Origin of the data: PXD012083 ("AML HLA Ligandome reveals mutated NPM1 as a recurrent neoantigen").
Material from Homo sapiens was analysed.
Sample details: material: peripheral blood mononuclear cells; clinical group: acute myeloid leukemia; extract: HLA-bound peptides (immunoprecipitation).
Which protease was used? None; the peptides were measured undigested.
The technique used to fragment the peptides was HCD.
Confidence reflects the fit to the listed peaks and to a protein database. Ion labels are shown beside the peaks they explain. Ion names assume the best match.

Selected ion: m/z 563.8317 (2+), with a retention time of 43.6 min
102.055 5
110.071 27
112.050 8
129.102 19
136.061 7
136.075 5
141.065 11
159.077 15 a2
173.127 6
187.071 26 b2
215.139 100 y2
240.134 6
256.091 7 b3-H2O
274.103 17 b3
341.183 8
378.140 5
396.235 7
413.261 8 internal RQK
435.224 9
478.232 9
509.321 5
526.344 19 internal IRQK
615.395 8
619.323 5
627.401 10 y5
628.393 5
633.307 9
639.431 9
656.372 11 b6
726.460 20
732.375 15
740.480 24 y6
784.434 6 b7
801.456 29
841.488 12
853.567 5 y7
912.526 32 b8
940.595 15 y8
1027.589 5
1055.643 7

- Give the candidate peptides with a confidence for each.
  ADSIIRQKPV (0.99)

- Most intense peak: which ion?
  The ion at m/z 215.139 is y2, corresponding to the last 2 residues (PV), charge 1+.

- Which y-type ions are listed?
  y2, y5, y6, y7 and y8.

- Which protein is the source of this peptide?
  1-phosphatidylinositol 4,5-bisphosphate phosphodiesterase gamma-2 (PLCG2, P16885), residues 963 to 972.

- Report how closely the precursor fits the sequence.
  By calculation the m/z is 563.8326, which means an error of -1.6 ppm.